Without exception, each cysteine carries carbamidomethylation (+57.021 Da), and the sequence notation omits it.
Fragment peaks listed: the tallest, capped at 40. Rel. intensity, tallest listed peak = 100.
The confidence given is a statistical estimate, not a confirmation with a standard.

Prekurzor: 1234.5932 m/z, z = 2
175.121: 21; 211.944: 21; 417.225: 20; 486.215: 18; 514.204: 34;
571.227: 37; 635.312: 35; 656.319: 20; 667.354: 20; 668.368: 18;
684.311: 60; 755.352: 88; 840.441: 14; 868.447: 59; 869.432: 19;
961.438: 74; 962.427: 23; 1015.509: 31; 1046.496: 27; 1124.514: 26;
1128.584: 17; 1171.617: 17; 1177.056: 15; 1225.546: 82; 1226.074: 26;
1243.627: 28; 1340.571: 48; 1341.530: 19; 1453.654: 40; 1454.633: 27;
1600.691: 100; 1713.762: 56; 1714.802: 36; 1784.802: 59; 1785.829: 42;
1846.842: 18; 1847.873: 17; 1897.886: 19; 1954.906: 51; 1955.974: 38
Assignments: y1 at 175.121; y8 at 961.438; y10 at 1225.546; y11 at 1340.571; y12 at 1453.654; y13 at 1600.691; y14 at 1713.762; y15 at 1784.802; y16 at 1897.886; y17 at 1954.906; y18(2+) at 1046.496; y20(2+) at 1177.056; b4 at 514.204; b5 at 571.227; b6 at 684.311; b7 at 755.352; b8 at 868.447; b9 at 1015.509; b10 at 1128.584; b11 at 1243.627; a6 at 656.319; a8 at 840.441; p-17(2+) at 1226.074
Potential peptides:
1. DNFHGLAIFLDTYPNDETTER, 99%
Theoretical neutral mass: 2467.1292 Da | Cleavages seen: 12 of 20 | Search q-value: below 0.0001 | Protein match: Vesicular integral-membrane protein VIP36 (LMAN2, Q12907) | Precursor neutral mass: 2467.172 Da | Residues the ladder does not order: N2-F3, T12-Y13, P14-E20

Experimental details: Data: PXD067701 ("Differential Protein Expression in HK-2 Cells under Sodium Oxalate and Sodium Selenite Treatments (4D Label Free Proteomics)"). The biological source of the sample is Homo sapiens. Proteolysis: trypsin. The fragmentation method was HCD, and the measurements were made on Q Exactive.